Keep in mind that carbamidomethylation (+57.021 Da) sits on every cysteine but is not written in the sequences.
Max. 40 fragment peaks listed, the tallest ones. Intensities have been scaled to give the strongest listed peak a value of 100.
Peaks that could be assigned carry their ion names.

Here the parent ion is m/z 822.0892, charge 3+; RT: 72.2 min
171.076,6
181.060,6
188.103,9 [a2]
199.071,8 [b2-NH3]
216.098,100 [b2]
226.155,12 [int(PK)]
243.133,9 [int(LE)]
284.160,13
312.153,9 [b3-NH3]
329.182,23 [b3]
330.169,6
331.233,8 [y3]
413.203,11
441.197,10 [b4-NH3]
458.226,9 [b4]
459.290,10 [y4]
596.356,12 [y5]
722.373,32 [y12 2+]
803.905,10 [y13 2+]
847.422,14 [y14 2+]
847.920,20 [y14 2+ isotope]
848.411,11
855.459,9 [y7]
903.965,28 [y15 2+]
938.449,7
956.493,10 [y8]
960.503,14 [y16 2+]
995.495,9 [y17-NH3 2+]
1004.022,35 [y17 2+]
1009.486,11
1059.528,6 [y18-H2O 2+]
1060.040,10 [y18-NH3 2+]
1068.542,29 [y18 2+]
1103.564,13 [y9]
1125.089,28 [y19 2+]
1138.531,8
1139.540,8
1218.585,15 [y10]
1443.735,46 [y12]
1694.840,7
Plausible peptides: {"TNLESILSYPKDFTCVHQALK": "confident"}
PTMs: only the fixed ones
Chemical formula: C110H174N28O34S
Calculated mass: 2463.2468 Da
Mass error: -0.4 ppm
Explained intensity: 85%
Source protein: Plasma protease C1 inhibitor (SERPING1, P05155)
Location: 191-211
Organism: Homo sapiens
Precursor neutral mass: 2463.246 Da

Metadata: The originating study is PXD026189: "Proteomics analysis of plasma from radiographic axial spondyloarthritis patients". Sample source (organism): Homo sapiens. Plasma proteomics of biologic-naive axial spondyloarthritis patients before and during treatment with the TNF inhibitor adalimumab, sampled at baseline, day 3-5, week 2 and week 14. Patients were classified as responders or non-responders by ASAS20 at week 14 to find markers of treatment effect and response. Recorded for this sample: material: depleted plasma; treatment: adalimumab; clinical group: axial spondyloarthritis, non-responder. Digestion enzyme: trypsin. What were the spectra measured on? Q Exactive HF.